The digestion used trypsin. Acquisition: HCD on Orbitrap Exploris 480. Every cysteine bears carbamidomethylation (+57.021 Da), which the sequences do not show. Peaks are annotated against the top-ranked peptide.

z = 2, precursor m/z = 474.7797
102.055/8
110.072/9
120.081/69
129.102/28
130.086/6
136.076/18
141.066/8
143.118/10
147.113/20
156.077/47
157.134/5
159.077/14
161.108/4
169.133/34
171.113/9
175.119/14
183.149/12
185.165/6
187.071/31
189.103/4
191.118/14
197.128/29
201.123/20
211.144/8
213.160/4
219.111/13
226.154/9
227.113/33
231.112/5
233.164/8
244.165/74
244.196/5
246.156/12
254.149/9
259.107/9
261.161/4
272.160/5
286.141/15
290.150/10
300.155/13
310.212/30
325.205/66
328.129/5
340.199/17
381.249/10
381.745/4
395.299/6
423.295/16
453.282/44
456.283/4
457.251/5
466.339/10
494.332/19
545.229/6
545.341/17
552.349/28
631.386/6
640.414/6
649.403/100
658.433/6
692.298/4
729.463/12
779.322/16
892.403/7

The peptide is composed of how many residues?
Residues: 9.

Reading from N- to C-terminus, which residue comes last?
H, that is, histidine.

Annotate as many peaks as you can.
156.077 is y1 +H, 227.113 is y2 +A, 340.199 is y3 +L, 453.282 is y4 +L, 552.349 is y5 +V, 649.403 is y6 +P, 325.205 is y6++, 381.745 is y7++ +L, 187.071 is b2 +AD, 300.155 is b3 +L, 159.077 is a2, 272.160 is a3, 310.212 is internal LPV, 423.295 is internal LPVL, 494.332 is internal PVLLA, 110.072 is H immonium

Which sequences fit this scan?
ADLPVLLAH 99%

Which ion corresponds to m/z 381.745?
The identity of the m/z 381.745 peak is y7++: the last 7 residues (LPVLLAH), charge 2+.

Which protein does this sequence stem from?
Universal stress response protein (RL1872, Q1MI44, Rhizobium johnstonii), residues 265 to 273.

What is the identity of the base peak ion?
m/z 649.403 is due to y6, that is, the last 6 residues (PVLLAH), charge 1+.

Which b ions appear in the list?
b2 and b3.